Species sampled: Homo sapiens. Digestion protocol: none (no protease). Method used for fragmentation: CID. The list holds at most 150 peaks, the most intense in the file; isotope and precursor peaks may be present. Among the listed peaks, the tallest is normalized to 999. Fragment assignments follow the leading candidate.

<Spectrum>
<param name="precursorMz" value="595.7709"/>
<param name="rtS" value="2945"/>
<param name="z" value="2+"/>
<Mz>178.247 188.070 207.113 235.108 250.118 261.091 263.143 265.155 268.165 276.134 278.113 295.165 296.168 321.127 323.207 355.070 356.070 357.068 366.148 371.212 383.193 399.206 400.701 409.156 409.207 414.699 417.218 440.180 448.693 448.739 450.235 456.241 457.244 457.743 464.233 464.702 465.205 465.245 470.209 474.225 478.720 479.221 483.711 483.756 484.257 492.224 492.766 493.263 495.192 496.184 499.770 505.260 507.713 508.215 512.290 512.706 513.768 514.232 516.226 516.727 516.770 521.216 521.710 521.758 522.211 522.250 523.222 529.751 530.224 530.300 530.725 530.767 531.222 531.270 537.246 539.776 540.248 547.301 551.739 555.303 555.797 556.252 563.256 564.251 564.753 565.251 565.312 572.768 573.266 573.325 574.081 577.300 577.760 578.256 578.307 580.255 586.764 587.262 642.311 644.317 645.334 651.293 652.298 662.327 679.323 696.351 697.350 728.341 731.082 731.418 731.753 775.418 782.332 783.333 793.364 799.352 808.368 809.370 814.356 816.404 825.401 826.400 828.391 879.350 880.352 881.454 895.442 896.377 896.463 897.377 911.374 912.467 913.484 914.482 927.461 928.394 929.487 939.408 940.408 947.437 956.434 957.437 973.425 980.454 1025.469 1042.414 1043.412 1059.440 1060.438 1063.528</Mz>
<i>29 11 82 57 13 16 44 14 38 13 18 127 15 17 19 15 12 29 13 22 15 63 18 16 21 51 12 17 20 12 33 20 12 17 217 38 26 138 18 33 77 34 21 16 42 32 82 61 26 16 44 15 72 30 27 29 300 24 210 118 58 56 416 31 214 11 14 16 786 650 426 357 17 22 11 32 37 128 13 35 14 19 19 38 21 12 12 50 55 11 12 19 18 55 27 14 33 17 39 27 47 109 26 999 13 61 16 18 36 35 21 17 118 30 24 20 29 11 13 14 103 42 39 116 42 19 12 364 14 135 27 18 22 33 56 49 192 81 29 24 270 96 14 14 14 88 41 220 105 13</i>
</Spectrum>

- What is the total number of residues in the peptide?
  A total of 9 residues.

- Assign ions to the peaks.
  * 295.17 = y2
* 409.21 = y3
* 540.25 = y4
* 696.35 = y5
* 956.43 = y7
* 478.72 = y7^2
* 235.11 = b2
* 366.15 = b3
* 495.19 = b4
* 651.29 = b5
* 782.33 = b6
* 896.38 = b7
* 448.69 = b7^2
* 1059.44 = b8
* 530.22 = b8^2
* 523.22 = y4-17
* 679.32 = y5-17
* 808.37 = y6-17
* 939.41 = y7-17
* 470.21 = y7-17^2
* 551.74 = y8-17^2
* 879.35 = b7-17
* 440.18 = b7-17^2
* 1042.41 = b8-17
* 521.22 = b8-18^2
* 521.71 = b8-17^2
* 207.11 = a2
* 586.76 = p-18^2
* 409.16 = internal-MNY
* 580.26 = internal-YMER
* 296.17 = y2 isotope
* 479.22 = y7^2 isotope
* 522.21 = b8-17^2 isotope
* 530.73 = b8^2 isotope
* 531.22 = b8^2 2nd isotope
* 587.26 = p-18^2 isotope
* 652.30 = b5 isotope
* 697.35 = y5 isotope
* 783.33 = b6 isotope
* 809.37 = y6-17 isotope
* 880.35 = b7-17 isotope
* 897.38 = b7 isotope
* 940.41 = y7-17 isotope
* 957.44 = y7 isotope
* 1043.41 = b8-17 isotope
* 1060.44 = b8 isotope

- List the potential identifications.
  AYMERMNYI
Confidence in the match: high
Other candidates: n/a
Probably mixed in: KRFDDPGLML [z=2] - y2 263.14, y5 530.30, b4 547.30, b5 662.33, b7 816.40, b8 929.49, y9 1063.53